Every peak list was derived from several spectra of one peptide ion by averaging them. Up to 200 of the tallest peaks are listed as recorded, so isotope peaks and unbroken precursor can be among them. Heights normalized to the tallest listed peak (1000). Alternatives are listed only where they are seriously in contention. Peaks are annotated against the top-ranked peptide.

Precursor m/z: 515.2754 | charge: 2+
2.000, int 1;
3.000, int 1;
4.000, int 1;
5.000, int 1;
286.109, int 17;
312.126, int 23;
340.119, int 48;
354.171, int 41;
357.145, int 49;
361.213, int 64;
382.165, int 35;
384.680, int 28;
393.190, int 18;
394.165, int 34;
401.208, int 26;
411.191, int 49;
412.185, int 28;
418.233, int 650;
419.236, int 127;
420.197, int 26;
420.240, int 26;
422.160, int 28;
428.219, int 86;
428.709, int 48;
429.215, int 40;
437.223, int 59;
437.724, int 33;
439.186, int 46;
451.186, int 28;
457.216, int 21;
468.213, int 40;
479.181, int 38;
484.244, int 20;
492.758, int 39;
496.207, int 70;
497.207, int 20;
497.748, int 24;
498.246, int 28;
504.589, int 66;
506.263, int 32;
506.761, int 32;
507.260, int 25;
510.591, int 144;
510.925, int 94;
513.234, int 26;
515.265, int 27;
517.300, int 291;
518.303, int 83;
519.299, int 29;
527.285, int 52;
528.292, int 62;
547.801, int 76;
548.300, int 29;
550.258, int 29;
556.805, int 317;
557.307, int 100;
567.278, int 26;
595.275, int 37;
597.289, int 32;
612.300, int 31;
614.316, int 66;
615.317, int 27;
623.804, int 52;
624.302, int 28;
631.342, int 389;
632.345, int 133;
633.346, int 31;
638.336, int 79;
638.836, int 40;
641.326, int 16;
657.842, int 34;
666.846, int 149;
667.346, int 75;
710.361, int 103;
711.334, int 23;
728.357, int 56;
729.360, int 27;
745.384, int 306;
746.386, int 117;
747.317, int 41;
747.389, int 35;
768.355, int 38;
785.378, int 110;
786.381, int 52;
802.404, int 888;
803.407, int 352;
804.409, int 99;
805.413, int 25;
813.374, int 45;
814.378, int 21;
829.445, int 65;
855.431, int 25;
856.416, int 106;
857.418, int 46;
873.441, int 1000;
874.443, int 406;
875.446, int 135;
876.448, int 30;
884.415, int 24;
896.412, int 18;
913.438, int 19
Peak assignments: 361.213 -> y3, 418.233 -> y4, 517.300 -> y5, 631.342 -> y6, 745.384 -> y7, 802.404 -> y8, 873.441 -> y9, 437.223 -> y9++, 513.234 -> b6, 612.300 -> b7, 401.208 -> y4-NH3, 614.316 -> y6-NH3, 728.357 -> y7-NH3, 785.378 -> y8-NH3, 393.190 -> y8-NH3++, 856.416 -> y9-NH3, 428.219 -> y9-H2O++, 428.709 -> y9-NH3++, 382.165 -> b5-NH3, 496.207 -> b6-NH3, 595.275 -> b7-NH3, 506.263 -> prec-H2O++, 515.265 -> prec++, 286.109 -> int GNN, 357.145 -> int AGNN, 419.236 -> y4 13C, 420.240 -> y4 13C2, 429.215 -> y9-NH3++ 13C, 437.724 -> y9++ 13C, 497.207 -> b6-NH3 13C, 506.761 -> prec-H2O++ 13C, 507.260 -> prec-H2O++ 13C2, 518.303 -> y5 13C, 519.299 -> y5 13C2, 615.317 -> y6-NH3 13C, 632.345 -> y6 13C, 633.346 -> y6 13C2, 729.360 -> y7-NH3 13C, 746.386 -> y7 13C, 747.389 -> y7 13C2, 786.381 -> y8-NH3 13C, 803.407 -> y8 13C, 804.409 -> y8 13C2, 805.413 -> y8 13C3, 857.418 -> y9-NH3 13C, 874.443 -> y9 13C, 875.446 -> y9 13C2, 876.448 -> y9 13C3
ID: GVAGNNVGSVR 0.99
Theoretical neutral mass: 1028.5363 Da; Backbone bonds with an ion: 7 of 10

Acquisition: Sampled organism(s): Zea mays. Fragmentation was done with CID.